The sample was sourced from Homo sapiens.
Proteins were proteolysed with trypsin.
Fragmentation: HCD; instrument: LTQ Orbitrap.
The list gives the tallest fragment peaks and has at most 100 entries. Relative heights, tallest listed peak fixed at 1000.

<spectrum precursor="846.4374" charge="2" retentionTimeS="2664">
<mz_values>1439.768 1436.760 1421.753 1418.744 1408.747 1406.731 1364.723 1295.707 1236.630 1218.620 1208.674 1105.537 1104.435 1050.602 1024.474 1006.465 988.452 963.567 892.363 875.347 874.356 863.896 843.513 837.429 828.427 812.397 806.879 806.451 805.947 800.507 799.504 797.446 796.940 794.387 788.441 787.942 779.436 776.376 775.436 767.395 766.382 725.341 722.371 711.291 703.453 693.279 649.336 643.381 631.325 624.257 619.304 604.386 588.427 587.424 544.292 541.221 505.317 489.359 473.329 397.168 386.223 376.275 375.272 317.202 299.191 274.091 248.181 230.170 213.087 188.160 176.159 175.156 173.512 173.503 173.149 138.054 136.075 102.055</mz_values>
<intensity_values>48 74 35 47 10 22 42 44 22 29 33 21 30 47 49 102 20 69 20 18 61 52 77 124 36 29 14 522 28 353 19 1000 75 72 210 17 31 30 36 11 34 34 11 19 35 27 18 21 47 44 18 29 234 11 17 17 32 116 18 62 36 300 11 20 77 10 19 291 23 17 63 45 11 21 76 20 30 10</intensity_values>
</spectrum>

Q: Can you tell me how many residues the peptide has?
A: The peptide has 11 residues.

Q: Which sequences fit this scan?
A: (+229.16)-S(+79.97)SGTSYPDVLK(+229.16) (98%)

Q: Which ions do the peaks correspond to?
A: 136.075 (imm Y), 213.087 (PD internal), 230.170 (intact tag), 376.275 (y1), 386.223 (b2-H3PO4), 397.168 (b1), 489.359 (y2), 541.221 (b3), 544.292 (b4-H3PO4), 588.427 (y3), 624.257 (b4-H2O), 631.325 (b5-H3PO4), 703.453 (y4), 711.291 (b5-H2O), 794.387 (b6-H3PO4), 797.446 (p-H3PO4++), 800.507 (y5), 837.429 (p-H2O++), 874.356 (b6-H2O), 892.363 (b6), 963.567 (y6), 1006.465 (b8-H3PO4), 1050.602 (y7), 1104.435 (b8), 1105.537 (b9-H3PO4), 1208.674 (y9), 1218.620 (b10-H3PO4), 1295.707 (y10)

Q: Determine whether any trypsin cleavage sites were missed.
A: None present.